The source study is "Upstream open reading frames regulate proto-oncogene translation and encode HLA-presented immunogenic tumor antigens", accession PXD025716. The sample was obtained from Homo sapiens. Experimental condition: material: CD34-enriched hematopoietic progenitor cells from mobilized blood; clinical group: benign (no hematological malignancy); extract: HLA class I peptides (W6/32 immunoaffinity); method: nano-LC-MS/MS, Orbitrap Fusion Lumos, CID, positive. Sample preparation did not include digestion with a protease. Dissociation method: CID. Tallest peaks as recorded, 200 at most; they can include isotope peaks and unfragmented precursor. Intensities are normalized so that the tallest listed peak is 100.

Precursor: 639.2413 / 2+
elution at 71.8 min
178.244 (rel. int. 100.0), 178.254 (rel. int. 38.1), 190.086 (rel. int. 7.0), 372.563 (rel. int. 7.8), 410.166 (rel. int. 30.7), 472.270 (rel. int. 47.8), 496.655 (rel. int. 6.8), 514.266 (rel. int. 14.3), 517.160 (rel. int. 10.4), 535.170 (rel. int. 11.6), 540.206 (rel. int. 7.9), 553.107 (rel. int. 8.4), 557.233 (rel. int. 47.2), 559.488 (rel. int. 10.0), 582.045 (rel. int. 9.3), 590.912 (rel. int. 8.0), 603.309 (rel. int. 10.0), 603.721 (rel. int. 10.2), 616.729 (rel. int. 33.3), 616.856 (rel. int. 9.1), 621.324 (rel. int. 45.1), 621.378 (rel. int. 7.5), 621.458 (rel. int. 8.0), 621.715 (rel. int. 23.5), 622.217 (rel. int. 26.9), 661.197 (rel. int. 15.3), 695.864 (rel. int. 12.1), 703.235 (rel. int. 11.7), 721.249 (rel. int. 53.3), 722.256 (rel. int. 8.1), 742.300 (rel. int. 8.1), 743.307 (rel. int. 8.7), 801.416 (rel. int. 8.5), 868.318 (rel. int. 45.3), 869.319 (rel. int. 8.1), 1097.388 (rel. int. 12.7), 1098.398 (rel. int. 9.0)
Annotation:
ion	m/z
b5	721.249
y4	557.233
b6	868.318
y3	410.166
b5-H2O	703.235
b4	535.170
b4-H2O	517.160
y5	743.307
b6 M+1	869.319
b5 M+1	722.256
y4-NH3	540.206
Sequence: EEM(+15.99)EWFNNY
Estimated confidence: very likely, 90%
Modified residues: oxidation on M3
Molecular formula: C57H72N12O20S
Precursor mass error: -2.0 ppm
Explained intensity: 33%
Protein: DNA replication complex GINS protein PSF1 (GINS1, Q14691)
Protein positions: 109-117
Neutral mass: 1276.468 Da
Order not fixed by the main ion series: E1-E4, N7-Y9